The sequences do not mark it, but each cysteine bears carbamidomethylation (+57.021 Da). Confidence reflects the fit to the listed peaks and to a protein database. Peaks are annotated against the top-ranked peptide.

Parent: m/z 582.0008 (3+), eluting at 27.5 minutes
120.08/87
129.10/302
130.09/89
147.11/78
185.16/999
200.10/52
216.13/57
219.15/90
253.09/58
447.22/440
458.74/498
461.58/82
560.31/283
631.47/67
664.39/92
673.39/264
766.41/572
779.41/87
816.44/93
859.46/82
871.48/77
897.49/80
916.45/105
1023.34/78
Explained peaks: y1 = 147.11; y4 = 447.22; y5 = 560.31; y6 = 673.39; y14++ = 766.41; y1-H2O = 129.10; y1-NH3 = 130.09; y8-H2O = 897.49; a2 = 185.16; SK internal = 216.13
Peptide matches:
#1 LVTSKGDKELLIGNEK, strong, 90%
Molecular formula: C76H134N20O26
Calculated monoisotopic mass: 1742.9778 Da
Matched intensity: 67%
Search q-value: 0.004
Neutral mass: 1742.981 Da

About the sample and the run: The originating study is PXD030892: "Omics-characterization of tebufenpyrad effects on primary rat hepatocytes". Sample species: Rattus norvegicus. Recorded for this sample: treatment: vehicle (DMSO); dose: 0 µM (1% DMSO); time: 24 h. Protein cleavage by trypsin. The instrument used was Q Exactive.